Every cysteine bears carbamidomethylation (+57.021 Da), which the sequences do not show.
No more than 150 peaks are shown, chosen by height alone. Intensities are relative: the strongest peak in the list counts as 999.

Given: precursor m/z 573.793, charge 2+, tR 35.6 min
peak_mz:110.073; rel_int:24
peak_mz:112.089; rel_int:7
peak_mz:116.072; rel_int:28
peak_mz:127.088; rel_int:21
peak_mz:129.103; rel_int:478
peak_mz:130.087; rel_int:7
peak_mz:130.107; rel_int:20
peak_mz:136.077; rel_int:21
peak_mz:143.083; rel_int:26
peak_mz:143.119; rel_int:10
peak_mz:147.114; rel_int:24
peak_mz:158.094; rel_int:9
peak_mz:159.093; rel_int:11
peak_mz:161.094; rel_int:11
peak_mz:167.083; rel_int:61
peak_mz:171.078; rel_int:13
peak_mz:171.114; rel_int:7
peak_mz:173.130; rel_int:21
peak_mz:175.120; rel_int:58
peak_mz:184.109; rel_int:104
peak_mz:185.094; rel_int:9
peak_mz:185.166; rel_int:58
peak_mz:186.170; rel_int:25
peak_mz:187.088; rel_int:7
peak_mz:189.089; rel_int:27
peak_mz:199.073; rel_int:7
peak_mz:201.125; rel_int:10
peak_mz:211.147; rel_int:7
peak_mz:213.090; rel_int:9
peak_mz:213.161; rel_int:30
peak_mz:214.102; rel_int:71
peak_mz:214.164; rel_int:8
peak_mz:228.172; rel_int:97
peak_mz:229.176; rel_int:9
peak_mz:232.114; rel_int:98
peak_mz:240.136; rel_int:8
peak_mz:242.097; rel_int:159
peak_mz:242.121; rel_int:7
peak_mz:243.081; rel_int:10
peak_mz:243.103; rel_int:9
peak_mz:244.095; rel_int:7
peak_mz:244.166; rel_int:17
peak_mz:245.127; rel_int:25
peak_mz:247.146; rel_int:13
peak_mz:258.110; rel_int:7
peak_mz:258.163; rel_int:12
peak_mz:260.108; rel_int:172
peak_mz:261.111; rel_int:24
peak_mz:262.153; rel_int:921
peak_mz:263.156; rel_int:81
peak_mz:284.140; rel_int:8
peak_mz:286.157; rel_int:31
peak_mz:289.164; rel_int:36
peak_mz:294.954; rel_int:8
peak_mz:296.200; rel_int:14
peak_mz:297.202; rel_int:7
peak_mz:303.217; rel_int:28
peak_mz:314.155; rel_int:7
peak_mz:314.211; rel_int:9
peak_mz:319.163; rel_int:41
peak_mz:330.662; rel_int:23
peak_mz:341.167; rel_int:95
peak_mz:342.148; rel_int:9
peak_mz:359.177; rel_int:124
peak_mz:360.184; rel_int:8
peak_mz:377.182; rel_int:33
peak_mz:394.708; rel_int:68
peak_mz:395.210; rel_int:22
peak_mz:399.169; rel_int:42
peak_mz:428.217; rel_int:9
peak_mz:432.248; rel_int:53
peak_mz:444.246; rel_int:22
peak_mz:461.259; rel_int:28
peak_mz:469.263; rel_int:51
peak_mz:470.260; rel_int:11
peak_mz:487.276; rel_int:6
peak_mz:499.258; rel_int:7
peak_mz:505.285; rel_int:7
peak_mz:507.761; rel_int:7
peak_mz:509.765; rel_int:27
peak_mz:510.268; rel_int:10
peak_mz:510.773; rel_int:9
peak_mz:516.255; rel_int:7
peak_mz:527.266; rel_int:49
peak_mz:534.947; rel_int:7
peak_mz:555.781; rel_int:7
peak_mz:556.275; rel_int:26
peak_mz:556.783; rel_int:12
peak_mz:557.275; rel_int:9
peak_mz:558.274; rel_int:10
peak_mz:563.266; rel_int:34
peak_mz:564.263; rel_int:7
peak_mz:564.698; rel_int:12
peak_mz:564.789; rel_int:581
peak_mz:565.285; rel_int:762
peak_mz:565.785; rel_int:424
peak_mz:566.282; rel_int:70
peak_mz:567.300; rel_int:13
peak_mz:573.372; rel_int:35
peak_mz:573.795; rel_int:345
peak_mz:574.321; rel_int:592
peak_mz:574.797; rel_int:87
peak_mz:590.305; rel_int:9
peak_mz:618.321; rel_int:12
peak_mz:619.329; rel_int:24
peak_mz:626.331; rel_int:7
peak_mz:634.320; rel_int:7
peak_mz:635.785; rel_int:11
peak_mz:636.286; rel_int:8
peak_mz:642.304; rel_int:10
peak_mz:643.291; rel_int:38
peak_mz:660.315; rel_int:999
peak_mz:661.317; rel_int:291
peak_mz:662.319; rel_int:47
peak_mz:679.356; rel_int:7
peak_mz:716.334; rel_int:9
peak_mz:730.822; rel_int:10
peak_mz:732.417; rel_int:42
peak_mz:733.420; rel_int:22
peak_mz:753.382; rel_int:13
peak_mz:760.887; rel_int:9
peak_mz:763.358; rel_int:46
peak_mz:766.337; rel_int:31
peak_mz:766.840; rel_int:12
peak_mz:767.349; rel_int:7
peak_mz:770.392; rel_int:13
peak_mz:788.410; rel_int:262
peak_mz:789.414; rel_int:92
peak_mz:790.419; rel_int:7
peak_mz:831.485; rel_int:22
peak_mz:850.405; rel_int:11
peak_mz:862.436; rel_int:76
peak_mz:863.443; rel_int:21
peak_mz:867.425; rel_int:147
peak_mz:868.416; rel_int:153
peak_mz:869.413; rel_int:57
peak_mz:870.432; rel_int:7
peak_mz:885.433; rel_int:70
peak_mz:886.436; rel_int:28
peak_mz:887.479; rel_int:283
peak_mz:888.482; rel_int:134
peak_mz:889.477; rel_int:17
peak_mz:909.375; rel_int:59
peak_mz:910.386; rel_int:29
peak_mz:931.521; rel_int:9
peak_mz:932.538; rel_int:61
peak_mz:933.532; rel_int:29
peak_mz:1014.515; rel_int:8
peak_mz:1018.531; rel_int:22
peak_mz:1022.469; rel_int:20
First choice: QMVKPWDSR, 0.99
Modifications: none | Molecular formula: C50H79N15O14S | Calculated mass: 1145.5652 Da | Matched intensity: 71% | Backbone bonds with an ion: 8 of 8 | Protein: Sialic acid-binding Ig-like lectin 9 (SIGLEC9, Q9Y336) | Residues: 439-447 | Species: Homo sapiens | Precursor neutral mass: 1145.571 Da
Peak identities:
660.315 y5
262.153 y2
565.285 parent-NH3++
564.789 parent-H2O++
565.785 parent-NH3++ isotope
573.795 parent++
661.317 y5 isotope
887.479 y7
788.410 y6
260.108 b2
242.097 b2-H2O
868.416 b7-NH3
867.425 b7-H2O
888.482 y7 isotope
359.177 b3
232.114 a2
228.172 int(VK)
341.167 b3-H2O
789.414 y6 isotope
263.156 y2 isotope
885.433 b7
566.282 parent-NH3++ 2nd isotope
394.708 y6++
175.120 y1
869.413 b7-NH3 isotope
469.263 b4-H2O
527.266 int(KPWD)
662.319 y5 2nd isotope
399.169 int(PWD)
643.291 y5-NH3
563.266 y4
377.182 y3
886.436 b7 isotope
509.765 y8++
245.127 y2-NH3
261.111 b2 isotope
330.662 y5++
1018.531 y8
444.246 y7++
395.210 y6++ isotope
753.382 b6-NH3
567.300 b5-NH3
770.392 y6-H2O
159.093 imm(W)
243.081 b2-NH3
642.304 y5-H2O
510.268 y8++ isotope
342.148 b3-NH3
243.103 b2-H2O isotope
510.773 y8++ 2nd isotope
229.176 int(VK) isotope
158.094 y1-NH3
360.184 b3 isotope
284.140 int(PW)
790.419 y6 2nd isotope
112.089 imm(R-NH3)
487.276 b4

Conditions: Biological source: Homo sapiens. MS/MS fragmentation: HCD.